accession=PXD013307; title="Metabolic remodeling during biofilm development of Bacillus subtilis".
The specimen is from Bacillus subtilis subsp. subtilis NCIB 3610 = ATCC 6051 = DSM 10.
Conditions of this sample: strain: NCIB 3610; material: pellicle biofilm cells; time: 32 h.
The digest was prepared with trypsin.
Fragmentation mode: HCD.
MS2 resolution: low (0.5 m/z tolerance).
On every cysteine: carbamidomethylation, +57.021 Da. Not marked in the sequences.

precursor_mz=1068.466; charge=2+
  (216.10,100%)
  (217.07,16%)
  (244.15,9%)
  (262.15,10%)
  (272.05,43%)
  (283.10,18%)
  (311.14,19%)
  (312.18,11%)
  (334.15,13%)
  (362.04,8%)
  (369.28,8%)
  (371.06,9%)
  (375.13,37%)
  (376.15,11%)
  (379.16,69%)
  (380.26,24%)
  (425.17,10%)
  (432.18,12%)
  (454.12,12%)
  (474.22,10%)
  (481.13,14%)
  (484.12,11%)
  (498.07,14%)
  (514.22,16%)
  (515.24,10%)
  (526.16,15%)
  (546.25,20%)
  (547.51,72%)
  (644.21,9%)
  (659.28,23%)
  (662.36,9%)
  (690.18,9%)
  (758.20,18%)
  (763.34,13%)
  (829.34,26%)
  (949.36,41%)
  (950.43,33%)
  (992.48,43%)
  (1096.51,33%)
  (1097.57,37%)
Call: TNYFYSTYFGETDGDISR [99%]
Modified residues: none | Chemical formula: C96H130N22O34 | Theoretical neutral mass: 2134.9120 Da | Intensity explained: 43% | Bond coverage: 9 of 17 | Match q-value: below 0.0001 | From protein: Carbamoyl phosphate synthase arginine-specific large chain (carB, P18185) | Protein's organism: Bacillus subtilis | Precursor neutral mass: 2134.917 Da
Assigned peaks: {"262.15": "y2", "375.13": "y3", "662.36": "y6", "763.34": "y7", "949.36": "y9", "1096.51": "y10", "216.10": "b2", "379.16": "b3", "526.16": "b4", "244.15": "y2-18", "644.21": "y6-18", "362.04": "b3-17", "376.15": "y3 13C", "380.26": "b3 13C"}